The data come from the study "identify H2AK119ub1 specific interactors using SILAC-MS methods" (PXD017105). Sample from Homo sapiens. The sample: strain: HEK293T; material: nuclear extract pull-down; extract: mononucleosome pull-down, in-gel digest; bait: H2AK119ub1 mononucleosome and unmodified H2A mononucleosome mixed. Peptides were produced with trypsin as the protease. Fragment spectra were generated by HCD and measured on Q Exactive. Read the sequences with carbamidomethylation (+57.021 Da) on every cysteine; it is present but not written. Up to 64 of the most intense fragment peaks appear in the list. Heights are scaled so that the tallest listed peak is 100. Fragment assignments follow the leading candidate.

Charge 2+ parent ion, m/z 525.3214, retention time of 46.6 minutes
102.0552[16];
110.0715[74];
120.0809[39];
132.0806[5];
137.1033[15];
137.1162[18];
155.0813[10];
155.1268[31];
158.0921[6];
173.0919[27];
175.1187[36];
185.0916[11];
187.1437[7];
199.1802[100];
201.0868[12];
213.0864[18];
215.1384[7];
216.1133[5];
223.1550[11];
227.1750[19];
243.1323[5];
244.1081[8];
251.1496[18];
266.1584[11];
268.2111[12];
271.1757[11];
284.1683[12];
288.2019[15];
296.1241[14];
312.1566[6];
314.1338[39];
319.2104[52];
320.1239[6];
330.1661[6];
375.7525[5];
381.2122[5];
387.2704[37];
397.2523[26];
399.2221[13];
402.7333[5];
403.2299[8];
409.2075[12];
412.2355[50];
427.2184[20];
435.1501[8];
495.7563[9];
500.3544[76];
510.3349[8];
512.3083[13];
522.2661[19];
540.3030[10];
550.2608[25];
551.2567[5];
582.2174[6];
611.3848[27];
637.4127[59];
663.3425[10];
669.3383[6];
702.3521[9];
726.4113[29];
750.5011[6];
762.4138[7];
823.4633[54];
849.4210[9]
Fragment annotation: 102.06 [immonium E]; 137.12 [y1-H2O]; 155.13 [y1]; 199.18 [a2]; 227.18 [b2]; 266.16 [y2-H2O]; 284.17 [y2]; 296.12 [internal PDT-H2O]; 312.16 [internal DTI-H2O]; 314.13 [internal PDT]; 330.17 [internal DTI]; 397.25 [y3]; 403.23 [y7-H2O++]; 412.24 [y7++]; 427.22 [internal LPDT]; 510.33 [y4]; 512.31 [a5]; 540.30 [b5]; 611.38 [y5]; 726.41 [y6]; 823.46 [y7]
Possible peptides:
- LLPDTILEK(+8), 99%
Calculated monoisotopic mass: 1048.6260 Da
Error: +2.2 ppm
Share of listed intensity explained: 41%
Bonds covered: 7 of 8
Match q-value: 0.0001
Protein's organism: Homo sapiens